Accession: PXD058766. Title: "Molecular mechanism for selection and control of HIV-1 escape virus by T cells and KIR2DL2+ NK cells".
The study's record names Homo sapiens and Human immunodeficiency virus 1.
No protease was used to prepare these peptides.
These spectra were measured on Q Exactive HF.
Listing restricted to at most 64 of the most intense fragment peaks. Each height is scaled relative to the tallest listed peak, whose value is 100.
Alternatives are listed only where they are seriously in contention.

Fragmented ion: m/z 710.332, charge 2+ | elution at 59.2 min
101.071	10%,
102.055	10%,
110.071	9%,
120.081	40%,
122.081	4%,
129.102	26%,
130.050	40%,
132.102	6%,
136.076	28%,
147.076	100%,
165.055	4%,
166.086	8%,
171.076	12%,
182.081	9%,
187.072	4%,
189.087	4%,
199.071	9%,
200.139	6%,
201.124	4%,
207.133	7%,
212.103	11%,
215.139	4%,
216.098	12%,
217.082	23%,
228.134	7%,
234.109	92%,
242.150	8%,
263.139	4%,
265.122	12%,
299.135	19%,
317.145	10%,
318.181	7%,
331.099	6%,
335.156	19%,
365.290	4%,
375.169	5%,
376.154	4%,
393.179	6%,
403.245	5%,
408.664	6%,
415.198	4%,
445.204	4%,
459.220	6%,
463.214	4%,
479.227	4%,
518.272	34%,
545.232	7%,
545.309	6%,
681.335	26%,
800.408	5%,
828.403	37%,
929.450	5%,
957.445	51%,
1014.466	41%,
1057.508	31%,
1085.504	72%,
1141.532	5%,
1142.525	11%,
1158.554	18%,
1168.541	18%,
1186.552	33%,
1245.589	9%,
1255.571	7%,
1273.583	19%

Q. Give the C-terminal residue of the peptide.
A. Q = glutamine.

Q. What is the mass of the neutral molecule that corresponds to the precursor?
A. Result 1418.649 Da; calc: (m/z − 1.00728) × 2.

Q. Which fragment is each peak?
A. 147.076 = y1 +Q; 234.109 = y2 +S; 335.156 = y3 +T; 463.214 = y5 +GA; 403.245 = b3 +RVF; 518.272 = b4 +D; 681.335 = b5 +Y; 828.403 = b6 +F; 957.445 = b7 +E; 479.227 = b7²⁺; 1014.466 = b8 +G; 1085.504 = b9 +A; 1186.552 = b10 +T; 1273.583 = b11 +S; 130.050 = y1-NH3; 216.098 = y2-H2O; 217.082 = y2-NH3; 317.145 = y3-H2O; 445.204 = y5-H2O; 1168.541 = b10-H2O; 1255.571 = b11-H2O; 800.408 = a6; 929.450 = a7; 1057.508 = a9; 1158.554 = a10; 1245.589 = a11; 171.076 = int. TS-H2O; 187.072 = int. EG; 189.087 = int. TS; 101.071 = Q immonium; 102.055 = E immonium; 120.081 = F immonium; 136.076 = Y immonium

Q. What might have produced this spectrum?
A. RVFDYFEGATSQ
Certainty: 99%

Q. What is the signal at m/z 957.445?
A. Ion: b7. m/z: 957.445. Corresponds to the first 7 residues (RVFDYFE), charge 1+.

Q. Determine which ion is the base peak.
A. m/z: 147.076 | Ion: y1 | Description: the last residue (Q), charge 1+

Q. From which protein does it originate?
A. SR-related and CTD-associated factor 8 (SCAF8, Q9UPN6, Homo sapiens), residues 1194 to 1205.

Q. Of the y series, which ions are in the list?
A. y1, y2, y3 and y5.